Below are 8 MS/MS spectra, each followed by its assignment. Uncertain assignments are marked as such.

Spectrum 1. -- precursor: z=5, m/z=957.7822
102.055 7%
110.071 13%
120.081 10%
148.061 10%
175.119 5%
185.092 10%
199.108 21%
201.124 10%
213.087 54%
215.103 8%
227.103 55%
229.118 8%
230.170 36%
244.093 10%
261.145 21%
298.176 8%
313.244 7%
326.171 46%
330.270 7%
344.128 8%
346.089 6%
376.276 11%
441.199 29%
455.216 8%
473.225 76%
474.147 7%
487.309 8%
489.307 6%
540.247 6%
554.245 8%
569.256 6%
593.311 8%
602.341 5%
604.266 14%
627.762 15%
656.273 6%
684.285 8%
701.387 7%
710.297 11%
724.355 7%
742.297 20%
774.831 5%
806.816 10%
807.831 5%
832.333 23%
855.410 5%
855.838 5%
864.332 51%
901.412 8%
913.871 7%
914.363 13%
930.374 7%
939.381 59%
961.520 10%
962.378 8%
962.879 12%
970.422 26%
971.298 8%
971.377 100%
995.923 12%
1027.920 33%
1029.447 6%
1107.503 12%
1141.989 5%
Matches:
  (tmt)-FSEMMDHM(ox)GGDEDVDLPEVDGADDDSQDS(ph)DDEK(tmt)MPDLE, probability 50%
  (tmt)-FSEMMDHM(ox)GGDEDVDLPEVDGADDDS(ph)QDSDDEK(tmt)MPDLE, probability 35%
These differ only in where the modification sits.
What each peak is (top candidate): 148.061 y1+, 261.145 y2+, 473.225 y4+, 604.266 y5+, 961.520 y6+, 593.311 b3+, 724.355 b4+, 970.422 b6+, 554.245 b7++, 627.762 b8++, 656.273 b9++, 742.297 b11++, 806.816 b12++, 864.332 b13++, 913.871 b14++, 971.377 b15++, 1027.920 b16++, 455.216 y4-H2O+, 962.378 b15-H2O++, 185.092 internal-PD-CO, 199.108 internal-PE-CO, 201.124 internal-DL-CO, 213.087 internal-PD, 215.103 internal-DV, 227.103 internal-PE, 229.118 internal-DL, 244.093 internal-QD, 326.171 internal-DLP, 344.128 internal-MPD, 346.089 internal-DDD, 441.199 internal-PEVD, 487.309 internal-EK(tmt), 489.307 internal-K(tmt)M, 569.256 internal-PEVDGA, 701.387 internal-K(tmt)MPD, 102.055 imm E, 110.071 imm H, 120.081 imm F, 230.170 whole tag, 962.879 b15-H2O++ isotope

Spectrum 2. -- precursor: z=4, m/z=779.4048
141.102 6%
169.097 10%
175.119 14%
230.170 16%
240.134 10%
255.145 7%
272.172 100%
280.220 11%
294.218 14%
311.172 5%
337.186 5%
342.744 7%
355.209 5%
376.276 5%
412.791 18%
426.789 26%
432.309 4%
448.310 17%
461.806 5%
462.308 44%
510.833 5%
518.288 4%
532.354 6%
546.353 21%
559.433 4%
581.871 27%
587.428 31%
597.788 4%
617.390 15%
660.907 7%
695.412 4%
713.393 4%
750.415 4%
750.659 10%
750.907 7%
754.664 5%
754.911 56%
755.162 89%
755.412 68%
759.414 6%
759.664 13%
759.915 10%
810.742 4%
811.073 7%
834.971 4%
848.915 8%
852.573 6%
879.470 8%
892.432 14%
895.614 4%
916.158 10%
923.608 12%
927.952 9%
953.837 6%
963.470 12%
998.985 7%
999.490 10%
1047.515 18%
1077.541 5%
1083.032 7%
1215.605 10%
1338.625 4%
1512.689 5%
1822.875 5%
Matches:
  (tmt)-K(tmt)PPAAPAAASSSSSPSERPAEQVT(ph)PR, probability 99%
Backbone bonds with an ion: 13 of 25 | Species: Rattus norvegicus
What each peak is: 175.119 y1+, 272.172 y2+, 587.428 b1+, 294.218 b1++, 342.744 b2++, 852.573 b4+, 426.789 b4++, 923.608 b5+, 462.308 b5++, 510.833 b6++, 546.353 b7++, 581.871 b8++, 617.390 b9++, 660.907 b10++, 834.971 b14++, 713.393 b18+++, 255.145 y2-NH3+, 355.209 y3-H3PO4+, 879.470 y8-H3PO4+, 518.288 y9-H3PO4++, 848.915 y16-H3PO4++, 892.432 y17-H3PO4++, 927.952 y18-H3PO4++, 963.470 y19-H3PO4++, 998.985 y20-H3PO4++, 1047.515 y21-H3PO4++, 1083.032 y22-H3PO4++, 1215.605 y25-H3PO4++, 695.412 b11-H2O++, 559.433 a1+, 895.614 a5+, 754.911 p-H3PO4++++, 141.102 internal-PA-CO, 169.097 internal-PA, 240.134 internal-PAA, 311.172 internal-AAPA, 337.186 internal-PPAA, 230.170 whole tag, 755.162 p-H3PO4++++ isotope, 755.412 p-H3PO4++++ 2nd isotope, 999.490 y20-H3PO4++ isotope

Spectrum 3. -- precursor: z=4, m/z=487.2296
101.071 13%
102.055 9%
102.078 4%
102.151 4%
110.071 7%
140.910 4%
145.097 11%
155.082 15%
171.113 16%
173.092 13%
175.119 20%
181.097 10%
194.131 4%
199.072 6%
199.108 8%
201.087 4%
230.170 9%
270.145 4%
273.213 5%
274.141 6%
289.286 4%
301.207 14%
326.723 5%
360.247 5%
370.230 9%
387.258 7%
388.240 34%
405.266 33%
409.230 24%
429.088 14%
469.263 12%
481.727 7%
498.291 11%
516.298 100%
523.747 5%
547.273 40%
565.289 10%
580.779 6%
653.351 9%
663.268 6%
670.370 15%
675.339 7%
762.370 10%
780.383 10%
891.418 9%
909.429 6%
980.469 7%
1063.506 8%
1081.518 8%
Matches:
  (tmt)-ASQPGPTAESQSS(ph)PHR, probability 85%
  (tmt)-ASQPGPTAESQS(ph)SPHR, probability 10%
These differ only in where the modification sits.
Backbone bonds with an ion: 6 of 15 | Species: Rattus norvegicus
What each peak is (top candidate): 175.119 y1+, 409.230 y3+, 301.207 b1+, 388.240 b2+, 516.298 b3+, 670.370 b5+, 565.289 y5-H3PO4+, 370.230 b2-H2O+, 498.291 b3-H2O+, 653.351 b5-NH3+, 273.213 a1+, 360.247 a2+, 145.097 internal-TA-CO, 155.082 internal-PG, 171.113 internal-PT-CO, 173.092 internal-TA, 181.097 internal-PT-H2O, 199.108 internal-PT, 201.087 internal-AE, 270.145 internal-PTA, 101.071 imm Q, 102.055 imm E, 110.071 imm H, 230.170 whole tag

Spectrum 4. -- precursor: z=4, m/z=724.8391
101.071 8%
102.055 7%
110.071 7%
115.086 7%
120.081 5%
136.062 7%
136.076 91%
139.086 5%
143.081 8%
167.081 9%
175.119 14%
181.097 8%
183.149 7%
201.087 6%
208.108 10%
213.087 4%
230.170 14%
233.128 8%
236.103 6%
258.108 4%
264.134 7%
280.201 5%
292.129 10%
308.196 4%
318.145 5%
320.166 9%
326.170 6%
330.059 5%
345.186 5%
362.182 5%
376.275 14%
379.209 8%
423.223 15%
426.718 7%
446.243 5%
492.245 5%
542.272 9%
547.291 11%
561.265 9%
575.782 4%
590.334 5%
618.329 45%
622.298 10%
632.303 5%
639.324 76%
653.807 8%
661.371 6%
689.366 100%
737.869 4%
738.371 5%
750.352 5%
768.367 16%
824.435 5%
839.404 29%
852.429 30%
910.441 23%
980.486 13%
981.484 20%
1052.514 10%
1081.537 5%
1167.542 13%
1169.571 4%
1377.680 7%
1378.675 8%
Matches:
  (tmt)-ESTAAYQTSSS(ph)PPIDAAAAEPYGFR, probability 45%
  (tmt)-ESTAAYQTS(ph)SSPPIDAAAAEPYGFR, probability 40%
  (tmt)-ESTAAYQTSS(ph)SPPIDAAAAEPYGFR, probability 10%
These differ only in where the modification sits.
Species: Rattus norvegicus
What each peak is (top candidate): 175.119 y1+, 379.209 y3+, 542.272 y4+, 639.324 y5+, 320.166 y5++, 768.367 y6+, 839.404 y7+, 910.441 y8+, 981.484 y9+, 1052.514 y10+, 1167.542 y11+, 1377.680 y13+, 737.869 y14++, 446.243 b2+, 547.291 b3+, 618.329 b4+, 689.366 b5+, 852.429 b6+, 980.486 b7+, 1081.537 b8+, 362.182 y3-NH3+, 622.298 y5-NH3+, 750.352 y6-H2O+, 632.303 y12-NH3++, 590.334 a4+, 661.371 a5+, 824.435 a6+, 115.086 internal-AA-CO, 143.081 internal-AA, 201.087 internal-AE, 258.108 internal-DAA, 264.134 internal-YQ-CO, 292.129 internal-YQ, 308.196 internal-PPI, 318.145 internal-PYG, 326.170 internal-PID, 423.223 internal-PPID, 101.071 imm Q, 102.055 imm E, 120.081 imm F, 136.076 imm Y, 230.170 whole tag, 738.371 y14++ isotope, 1378.675 y13+ isotope

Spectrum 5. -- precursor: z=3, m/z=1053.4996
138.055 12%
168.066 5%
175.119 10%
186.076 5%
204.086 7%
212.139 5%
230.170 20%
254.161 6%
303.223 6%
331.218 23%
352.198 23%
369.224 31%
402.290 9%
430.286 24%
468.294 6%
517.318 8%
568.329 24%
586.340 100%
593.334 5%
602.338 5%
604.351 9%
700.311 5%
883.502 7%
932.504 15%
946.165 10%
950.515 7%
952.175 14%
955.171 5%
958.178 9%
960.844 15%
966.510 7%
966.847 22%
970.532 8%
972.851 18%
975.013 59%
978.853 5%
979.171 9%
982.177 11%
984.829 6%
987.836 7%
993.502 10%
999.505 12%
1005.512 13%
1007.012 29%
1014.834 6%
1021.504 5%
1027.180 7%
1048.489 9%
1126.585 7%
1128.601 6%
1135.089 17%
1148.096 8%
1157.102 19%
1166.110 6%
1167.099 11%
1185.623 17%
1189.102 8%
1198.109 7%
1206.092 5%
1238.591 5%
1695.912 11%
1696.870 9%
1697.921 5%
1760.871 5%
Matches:
  (tmt)-TVSS(ph)PPTS(ph)PRPGSAATM(ox)ASSTSNIVPPR, probability 75%
  (tmt)-TVSSPPT(ph)S(ph)PRPGSAATM(ox)ASSTSNIVPPR, probability 10%
These differ only in where the modification sits.
What each peak is (top candidate): 175.119 y1+, 369.224 y3+, 468.294 y4+, 883.502 y8+, 970.532 y9+, 1128.601 y11+, 1007.012 y20++, 331.218 b1+, 430.286 b2+, 517.318 b3+, 700.311 b10++, 254.161 y2-H2O+, 352.198 y3-NH3+, 975.013 y20-CH4SO++, 1189.102 y24-H3PO4++, 586.340 b4-H3PO4+, 1048.489 b8-H3PO4+, 303.223 a1+, 402.290 a2+, 230.170 whole tag

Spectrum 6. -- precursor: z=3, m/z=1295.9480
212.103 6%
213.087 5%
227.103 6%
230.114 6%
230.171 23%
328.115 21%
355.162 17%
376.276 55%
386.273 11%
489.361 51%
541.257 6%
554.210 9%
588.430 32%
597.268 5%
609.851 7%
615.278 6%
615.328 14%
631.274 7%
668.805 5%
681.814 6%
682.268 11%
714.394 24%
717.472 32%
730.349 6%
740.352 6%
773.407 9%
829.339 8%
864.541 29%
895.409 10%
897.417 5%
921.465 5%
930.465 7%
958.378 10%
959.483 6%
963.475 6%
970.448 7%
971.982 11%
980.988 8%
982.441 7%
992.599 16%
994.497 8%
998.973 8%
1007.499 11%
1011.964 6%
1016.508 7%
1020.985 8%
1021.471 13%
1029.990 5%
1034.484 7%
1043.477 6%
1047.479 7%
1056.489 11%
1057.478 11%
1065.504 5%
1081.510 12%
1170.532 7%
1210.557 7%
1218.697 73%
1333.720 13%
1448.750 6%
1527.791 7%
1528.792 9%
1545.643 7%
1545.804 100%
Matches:
  (tmt)-RC(cam)S(ph)VTS(ph)VESTVSSGTQTAIPDDPEQFEVIK(tmt), probability 50%
  (tmt)-RC(cam)S(ph)VT(ph)SVESTVSSGTQTAIPDDPEQFEVIK(tmt), probability 40%
These differ only in where the modification sits.
Species: Rattus norvegicus
What each peak is (top candidate): 376.276 y1+, 489.361 y2+, 588.430 y3+, 717.472 y4+, 864.541 y5+, 992.599 y6+, 1218.697 y8+, 609.851 y8++, 1333.720 y9+, 1448.750 y10+, 1545.804 y11+, 773.407 y11++, 386.273 b1+, 1527.791 y11-H2O+, 615.328 b3-H3PO4+, 714.394 b4-H3PO4+, 895.409 b5-H2O+, 982.441 b6-H3PO4+, 1081.510 b7-H3PO4+, 541.257 b7-H3PO4++, 1210.557 b8-H3PO4+, 212.103 internal-TQ-H2O, 213.087 internal-PD, 227.103 internal-PE, 230.114 internal-TQ, 328.115 internal-PDD, 355.162 internal-PEQ, 554.210 internal-PDDPE, 631.274 internal-PEQFE, 682.268 internal-PDDPEQ, 230.171 whole tag, 1528.792 y11-H2O+ isotope

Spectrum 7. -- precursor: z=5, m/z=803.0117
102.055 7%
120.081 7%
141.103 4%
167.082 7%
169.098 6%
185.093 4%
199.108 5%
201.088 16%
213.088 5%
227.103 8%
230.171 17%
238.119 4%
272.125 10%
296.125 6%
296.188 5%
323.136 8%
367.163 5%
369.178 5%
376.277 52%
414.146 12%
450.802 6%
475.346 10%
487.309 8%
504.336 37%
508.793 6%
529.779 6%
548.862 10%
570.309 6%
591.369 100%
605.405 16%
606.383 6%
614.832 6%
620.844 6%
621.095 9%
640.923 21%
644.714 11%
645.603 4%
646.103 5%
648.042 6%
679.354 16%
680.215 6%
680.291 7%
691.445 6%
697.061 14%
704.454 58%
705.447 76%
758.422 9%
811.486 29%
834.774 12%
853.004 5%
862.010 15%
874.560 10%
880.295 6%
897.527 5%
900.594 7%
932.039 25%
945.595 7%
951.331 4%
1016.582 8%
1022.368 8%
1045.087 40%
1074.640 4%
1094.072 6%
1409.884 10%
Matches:
  (tmt)-ALEK(tmt)PVLAEPDTAS(ph)PEPSC(cam)S(ph)PAAEAAVLSQK(tmt), probability 85%
  (tmt)-ALEK(tmt)PVLAEPDTAS(ph)PEPS(ph)C(cam)SPAAEAAVLSQK(tmt), probability 10%
These differ only in where the modification sits.
Backbone bonds with an ion: 16 of 30
What each peak is (top candidate): 376.277 y1+, 504.336 y2+, 591.369 y3+, 296.188 y3++, 704.454 y4+, 874.560 y6+, 945.595 y7+, 1074.640 y8+, 900.594 b4+, 450.802 b4++, 548.862 b6++, 605.405 b7++, 640.923 b8++, 1409.884 b9+, 705.447 b9++, 811.486 b11++, 862.010 b12++, 897.527 b13++, 1094.072 b16++, 487.309 y2-NH3+, 853.004 b12-H2O++, 932.039 b14-H3PO4++, 1045.087 b16-H3PO4++, 141.103 internal-PA-CO, 167.082 internal-PS-H2O, 169.098 internal-PA, 185.093 internal-PS, 199.108 internal-EP-CO, 201.088 internal-AE, 213.088 internal-PD, 227.103 internal-EP, 272.125 internal-AAE, 369.178 internal-PAAE, 680.215 internal-PSC(cam)S(ph)PA, 102.055 imm E, 230.171 whole tag

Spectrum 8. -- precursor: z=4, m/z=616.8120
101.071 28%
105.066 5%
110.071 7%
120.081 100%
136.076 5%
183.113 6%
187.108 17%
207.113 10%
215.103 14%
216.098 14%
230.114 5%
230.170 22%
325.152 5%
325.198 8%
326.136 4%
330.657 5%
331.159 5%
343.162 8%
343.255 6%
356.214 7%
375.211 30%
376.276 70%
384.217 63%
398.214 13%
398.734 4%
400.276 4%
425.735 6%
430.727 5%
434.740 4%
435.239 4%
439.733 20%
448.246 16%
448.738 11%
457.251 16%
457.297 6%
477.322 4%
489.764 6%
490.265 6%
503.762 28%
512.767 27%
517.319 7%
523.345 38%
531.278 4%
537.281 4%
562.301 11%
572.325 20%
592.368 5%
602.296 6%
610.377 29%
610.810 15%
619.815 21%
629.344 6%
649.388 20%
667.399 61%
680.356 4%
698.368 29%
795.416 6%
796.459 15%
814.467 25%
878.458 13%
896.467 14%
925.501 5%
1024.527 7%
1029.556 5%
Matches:
  (tmt)-LGGDGS(ph)PTQVDVSQFGSFK(tmt), probability 99%
Backbone bonds with an ion: 11 of 18 | Species: Rattus norvegicus
What each peak is: 376.276 y1+, 523.345 y2+, 610.377 y3+, 667.399 y4+, 814.467 y5+, 1029.556 y7+, 343.255 b1+, 400.276 b2+, 457.297 b3+, 572.325 b4+, 629.344 b5+, 592.368 y3-H2O+, 649.388 y4-H2O+, 325.198 y4-H2O++, 796.459 y5-H2O+, 398.734 y5-H2O++, 925.501 y6-NH3+, 698.368 b6-H3PO4+, 795.416 b7-H3PO4+, 896.467 b8-H3PO4+, 1024.527 b9-H3PO4+, 187.108 internal-VS, 215.103 internal-VD, 216.098 internal-SQ, 230.114 internal-TQ, 343.162 internal-QVD, 101.071 imm Q, 120.081 imm F, 230.170 whole tag

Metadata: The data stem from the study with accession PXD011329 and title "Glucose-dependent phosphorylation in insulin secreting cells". Material from Rattus norvegicus was analysed. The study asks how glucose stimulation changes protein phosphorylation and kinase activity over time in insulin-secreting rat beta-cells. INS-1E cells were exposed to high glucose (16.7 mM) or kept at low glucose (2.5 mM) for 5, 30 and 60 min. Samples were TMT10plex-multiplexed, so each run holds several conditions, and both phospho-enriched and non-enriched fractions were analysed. Enzymatic digestion was performed using trypsin. The measurements were made on LTQ Orbitrap Elite.